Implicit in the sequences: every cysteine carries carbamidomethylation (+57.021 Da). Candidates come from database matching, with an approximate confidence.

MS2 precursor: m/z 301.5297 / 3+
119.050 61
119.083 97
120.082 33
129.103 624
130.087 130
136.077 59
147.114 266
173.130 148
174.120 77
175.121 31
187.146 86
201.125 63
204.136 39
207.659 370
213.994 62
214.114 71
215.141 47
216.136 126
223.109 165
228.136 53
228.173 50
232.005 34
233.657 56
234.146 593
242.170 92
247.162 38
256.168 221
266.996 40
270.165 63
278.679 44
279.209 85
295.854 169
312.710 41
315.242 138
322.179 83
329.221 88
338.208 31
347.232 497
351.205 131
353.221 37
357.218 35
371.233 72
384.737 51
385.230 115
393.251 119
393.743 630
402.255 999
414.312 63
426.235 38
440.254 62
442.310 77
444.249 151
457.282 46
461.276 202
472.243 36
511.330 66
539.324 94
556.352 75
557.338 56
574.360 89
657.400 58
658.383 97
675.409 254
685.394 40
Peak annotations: y1-H2O (129.10); y1-NH3 (130.09); y1 (147.11); internal LS-CO (173.13); y3 2+ (174.12); internal TL-CO (187.15); internal LS (201.13); internal TL (215.14); y2-H2O (216.14); internal LN (228.14); b2 (228.17); y2 (234.15); b5-NH3 2+ (270.17); b5 2+ (278.68); p-NH3 3+ (295.85); b3 (329.22); y6 2+ (338.21); y3 (347.23); y7-H2O 2+ (393.25); y7-NH3 2+ (393.74); y7 2+ (402.26); a4 (414.31); b4 (442.31); y4-NH3 (444.25); internal KTLN (457.28); y4 (461.28); b5-NH3 (539.32); b5 (556.35); y5-NH3 (557.34); y5 (574.36); y6-H2O (657.40); y6-NH3 (658.38); y6 (675.41)
Top candidate: VKTLNLSK
ID confidence: confident
Modified residues: none
Molecular formula: C40H75N11O12
Precursor mass error: +8.4 ppm
Matched intensity: 71%

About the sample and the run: Sample: Homo sapiens. The peptides result from digestion with trypsin. The method of fragmentation was HCD.